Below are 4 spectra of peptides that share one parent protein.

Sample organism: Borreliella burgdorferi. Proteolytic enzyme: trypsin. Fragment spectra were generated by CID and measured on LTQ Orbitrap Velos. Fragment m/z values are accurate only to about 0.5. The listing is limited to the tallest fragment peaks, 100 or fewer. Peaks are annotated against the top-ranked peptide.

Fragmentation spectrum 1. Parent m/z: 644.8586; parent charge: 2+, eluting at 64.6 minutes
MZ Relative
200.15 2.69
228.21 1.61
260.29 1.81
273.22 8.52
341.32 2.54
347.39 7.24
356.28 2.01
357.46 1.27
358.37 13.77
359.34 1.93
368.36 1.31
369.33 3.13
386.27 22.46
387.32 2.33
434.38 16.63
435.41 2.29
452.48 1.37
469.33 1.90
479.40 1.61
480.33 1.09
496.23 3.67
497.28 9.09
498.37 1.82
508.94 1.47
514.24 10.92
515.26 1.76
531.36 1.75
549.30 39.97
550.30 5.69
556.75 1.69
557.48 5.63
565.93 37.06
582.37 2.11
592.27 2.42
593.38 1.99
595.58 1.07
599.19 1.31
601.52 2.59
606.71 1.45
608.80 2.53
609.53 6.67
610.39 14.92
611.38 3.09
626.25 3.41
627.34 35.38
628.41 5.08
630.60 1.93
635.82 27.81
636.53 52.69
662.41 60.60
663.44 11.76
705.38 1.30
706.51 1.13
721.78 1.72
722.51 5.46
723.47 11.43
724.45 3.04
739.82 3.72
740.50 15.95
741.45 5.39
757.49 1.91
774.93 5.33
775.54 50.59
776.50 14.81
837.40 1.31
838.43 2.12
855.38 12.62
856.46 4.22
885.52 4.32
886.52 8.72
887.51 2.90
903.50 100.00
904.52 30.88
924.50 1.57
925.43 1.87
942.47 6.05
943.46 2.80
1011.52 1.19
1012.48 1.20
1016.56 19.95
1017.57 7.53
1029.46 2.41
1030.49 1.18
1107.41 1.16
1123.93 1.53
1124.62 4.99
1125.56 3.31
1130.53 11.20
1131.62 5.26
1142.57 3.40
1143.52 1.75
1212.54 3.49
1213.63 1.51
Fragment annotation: [(347.39, "y(3) +SLK"), (434.38, "y(4) +S"), (549.30, "y(5) +D"), (662.41, "y(6) +L"), (775.54, "y(7) +I"), (903.50, "y(8) +Q"), (1016.56, "y(9) +I"), (1130.53, "y(10) +N"), (565.93, "y(10)^2"), (601.52, "y(11)^2 +A"), (273.22, "b(3) +SAN"), (386.27, "b(4) +I"), (514.24, "b(5) +Q"), (627.34, "b(6) +I"), (740.50, "b(7) +L"), (855.38, "b(8) +D"), (942.47, "b(9) +S"), (1029.46, "b(10) +S"), (1142.57, "b(11) +L"), (885.52, "y(8)-18"), (886.52, "y(8)-17"), (369.33, "b(4)-17"), (496.23, "b(5)-18"), (497.28, "b(5)-17"), (609.53, "b(6)-18"), (610.39, "b(6)-17"), (722.51, "b(7)-18"), (723.47, "b(7)-17"), (838.43, "b(8)-17"), (1124.62, "b(11)-18"), (358.37, "a(4)"), (635.82, "parent-18^2"), (387.32, "b(4) isotope"), (435.41, "y(4) isotope"), (498.37, "b(5)-17 isotope"), (515.26, "b(5) isotope"), (550.30, "y(5) isotope"), (611.38, "b(6)-17 isotope"), (628.41, "b(6) isotope"), (663.44, "y(6) isotope"), (724.45, "b(7)-17 isotope"), (741.45, "b(7) isotope"), (776.50, "y(7) isotope"), (856.46, "b(8) isotope"), (887.51, "y(8)-17 isotope"), (904.52, "y(8) isotope"), (943.46, "b(9) isotope"), (1017.57, "y(9) isotope"), (1030.49, "b(10) isotope"), (1131.62, "y(10) isotope"), (1143.52, "b(11) isotope")]
Assignment: SANIQILDSSLK, firm, 99%

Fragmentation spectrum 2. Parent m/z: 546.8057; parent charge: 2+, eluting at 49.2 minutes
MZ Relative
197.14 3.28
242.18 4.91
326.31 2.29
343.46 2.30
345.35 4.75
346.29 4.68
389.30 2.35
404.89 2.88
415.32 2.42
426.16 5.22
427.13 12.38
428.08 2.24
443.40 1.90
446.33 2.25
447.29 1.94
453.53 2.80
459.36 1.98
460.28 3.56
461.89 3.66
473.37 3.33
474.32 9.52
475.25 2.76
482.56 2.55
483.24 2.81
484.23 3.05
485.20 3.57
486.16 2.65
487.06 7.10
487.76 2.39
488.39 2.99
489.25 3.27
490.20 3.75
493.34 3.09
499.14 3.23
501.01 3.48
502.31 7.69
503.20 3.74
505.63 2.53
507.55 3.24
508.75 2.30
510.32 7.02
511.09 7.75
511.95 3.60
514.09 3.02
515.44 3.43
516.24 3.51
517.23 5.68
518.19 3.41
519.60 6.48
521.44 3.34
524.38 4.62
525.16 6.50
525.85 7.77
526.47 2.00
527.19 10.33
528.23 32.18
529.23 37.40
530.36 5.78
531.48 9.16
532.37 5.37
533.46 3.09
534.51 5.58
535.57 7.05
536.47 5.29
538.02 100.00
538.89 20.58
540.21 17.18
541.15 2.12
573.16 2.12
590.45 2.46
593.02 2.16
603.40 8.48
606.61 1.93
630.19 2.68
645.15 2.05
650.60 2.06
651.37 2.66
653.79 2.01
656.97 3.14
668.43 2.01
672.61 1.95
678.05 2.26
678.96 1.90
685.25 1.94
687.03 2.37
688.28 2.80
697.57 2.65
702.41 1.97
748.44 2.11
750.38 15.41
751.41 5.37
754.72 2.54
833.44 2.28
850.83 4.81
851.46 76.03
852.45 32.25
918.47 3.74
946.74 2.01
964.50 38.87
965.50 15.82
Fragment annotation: [(345.35, "y(3) +AVR"), (474.32, "y(4) +E"), (603.40, "y(5) +E"), (750.38, "y(6) +F"), (851.46, "y(7) +T"), (964.50, "y(8) +I"), (242.18, "b(2) +KI"), (748.44, "b(6)"), (918.47, "b(8) +AV"), (833.44, "y(7)-18"), (326.31, "b(3)-17"), (538.02, "parent-18^2"), (475.25, "y(4) isotope"), (751.41, "y(6) isotope"), (852.45, "y(7) isotope"), (965.50, "y(8) isotope")]
Assignment: KITFEEAVR, firm, 99%

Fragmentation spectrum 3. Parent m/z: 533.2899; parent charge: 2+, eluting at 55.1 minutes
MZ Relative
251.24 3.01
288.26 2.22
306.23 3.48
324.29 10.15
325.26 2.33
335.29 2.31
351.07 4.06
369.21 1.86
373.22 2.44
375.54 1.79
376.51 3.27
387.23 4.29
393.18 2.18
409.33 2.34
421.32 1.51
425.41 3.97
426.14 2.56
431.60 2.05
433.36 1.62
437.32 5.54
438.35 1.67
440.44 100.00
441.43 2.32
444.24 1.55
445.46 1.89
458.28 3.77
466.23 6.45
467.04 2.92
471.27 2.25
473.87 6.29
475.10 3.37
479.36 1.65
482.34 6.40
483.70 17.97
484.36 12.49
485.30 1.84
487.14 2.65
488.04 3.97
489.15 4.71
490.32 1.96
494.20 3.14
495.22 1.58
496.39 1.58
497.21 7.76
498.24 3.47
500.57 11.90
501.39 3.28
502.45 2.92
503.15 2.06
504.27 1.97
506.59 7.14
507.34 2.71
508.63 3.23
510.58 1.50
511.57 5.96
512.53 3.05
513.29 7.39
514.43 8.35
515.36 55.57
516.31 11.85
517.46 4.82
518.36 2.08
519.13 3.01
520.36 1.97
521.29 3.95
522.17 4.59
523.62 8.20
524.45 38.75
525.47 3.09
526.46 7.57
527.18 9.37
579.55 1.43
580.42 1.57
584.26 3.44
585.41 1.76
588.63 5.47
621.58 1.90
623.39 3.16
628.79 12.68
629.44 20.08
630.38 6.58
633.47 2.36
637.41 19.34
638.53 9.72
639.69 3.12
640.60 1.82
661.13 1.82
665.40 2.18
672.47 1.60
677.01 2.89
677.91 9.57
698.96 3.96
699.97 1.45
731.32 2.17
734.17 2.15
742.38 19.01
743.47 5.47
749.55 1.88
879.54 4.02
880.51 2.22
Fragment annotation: [(335.29, "y(3) +STK"), (482.34, "y(4) +F"), (629.44, "y(5) +F"), (742.38, "y(6) +I"), (879.54, "y(7) +H"), (440.44, "y(7)^2"), (483.70, "y(8)^2 +S"), (324.29, "b(3) +VSH"), (437.32, "b(4) +I"), (524.45, "parent-18^2"), (438.35, "b(4) isotope"), (630.38, "y(5) isotope"), (743.47, "y(6) isotope"), (880.51, "y(7) isotope")]
Assignment: VSHIFFSTK, firm, 99%

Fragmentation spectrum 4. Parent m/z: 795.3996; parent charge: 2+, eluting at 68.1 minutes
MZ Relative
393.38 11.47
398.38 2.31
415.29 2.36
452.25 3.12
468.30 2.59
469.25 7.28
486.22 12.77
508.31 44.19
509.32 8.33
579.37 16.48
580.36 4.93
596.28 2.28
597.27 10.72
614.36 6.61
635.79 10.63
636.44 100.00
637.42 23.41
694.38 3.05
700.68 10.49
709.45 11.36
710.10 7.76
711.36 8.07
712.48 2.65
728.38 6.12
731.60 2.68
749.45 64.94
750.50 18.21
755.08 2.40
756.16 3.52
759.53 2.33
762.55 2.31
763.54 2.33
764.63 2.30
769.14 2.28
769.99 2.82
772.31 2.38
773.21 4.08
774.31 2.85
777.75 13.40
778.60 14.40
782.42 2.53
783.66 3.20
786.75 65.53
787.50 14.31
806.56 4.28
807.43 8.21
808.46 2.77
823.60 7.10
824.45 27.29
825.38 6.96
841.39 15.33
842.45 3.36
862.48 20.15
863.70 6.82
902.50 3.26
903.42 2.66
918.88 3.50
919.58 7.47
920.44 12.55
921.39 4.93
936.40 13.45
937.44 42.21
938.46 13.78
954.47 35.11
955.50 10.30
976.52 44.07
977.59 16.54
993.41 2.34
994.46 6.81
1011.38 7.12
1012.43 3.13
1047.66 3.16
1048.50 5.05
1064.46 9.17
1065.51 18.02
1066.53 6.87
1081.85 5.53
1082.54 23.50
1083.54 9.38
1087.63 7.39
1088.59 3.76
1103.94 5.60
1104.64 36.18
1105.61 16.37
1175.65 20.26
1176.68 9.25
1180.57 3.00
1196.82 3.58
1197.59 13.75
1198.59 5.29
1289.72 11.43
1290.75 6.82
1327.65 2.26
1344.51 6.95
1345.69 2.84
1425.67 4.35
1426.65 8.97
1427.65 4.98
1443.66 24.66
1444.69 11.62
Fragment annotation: [(393.38, "y(3) +FVK"), (508.31, "y(4) +D"), (579.37, "y(5) +A"), (636.44, "y(6) +G"), (749.45, "y(7) +L"), (862.48, "y(8) +L"), (976.52, "y(9) +N"), (1104.64, "y(10) +Q"), (1175.65, "y(11) +A"), (1289.72, "y(12) +N"), (709.45, "y(13)^2 +Q"), (415.29, "b(4)"), (486.22, "b(5) +A"), (614.36, "b(6) +Q"), (728.38, "b(7) +N"), (841.39, "b(8) +L"), (954.47, "b(9) +L"), (1082.54, "b(11) +GA"), (1197.59, "b(12) +D"), (1443.66, "b(14) +FV"), (1087.63, "y(10)-17"), (468.30, "b(5)-18"), (469.25, "b(5)-17"), (596.28, "b(6)-18"), (597.27, "b(6)-17"), (711.36, "b(7)-17"), (824.45, "b(8)-17"), (936.40, "b(9)-18"), (937.44, "b(9)-17"), (993.41, "b(10)-18"), (994.46, "b(10)-17"), (1064.46, "b(11)-18"), (1065.51, "b(11)-17"), (1180.57, "b(12)-17"), (1327.65, "b(13)-17"), (1425.67, "b(14)-18"), (1426.65, "b(14)-17"), (786.75, "parent-18^2"), (509.32, "y(4) isotope"), (580.36, "y(5) isotope"), (637.42, "y(6) isotope"), (712.48, "b(7)-17 isotope"), (750.50, "y(7) isotope"), (825.38, "b(8)-17 isotope"), (842.45, "b(8) isotope"), (938.46, "b(9)-17 isotope"), (955.50, "b(9) isotope"), (977.59, "y(9) isotope"), (1066.53, "b(11)-17 isotope"), (1083.54, "b(11) isotope"), (1088.59, "y(10)-17 isotope"), (1105.61, "y(10) isotope"), (1176.68, "y(11) isotope"), (1198.59, "b(12) isotope"), (1290.75, "y(12) isotope"), (1427.65, "b(14)-17 isotope"), (1444.69, "b(14) isotope")]
Assignment: GDQNAQNLLGADFVK, firm, 99%

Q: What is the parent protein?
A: Basic membrane protein (BB_0108, O51135).

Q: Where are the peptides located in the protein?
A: VSHIFFSTK (173-181), KITFEEAVR (203-211), GDQNAQNLLGADFVK (232-246), SANIQILDSSLK (325-336).

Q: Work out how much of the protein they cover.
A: Coverage = 45/336 residues = 13%.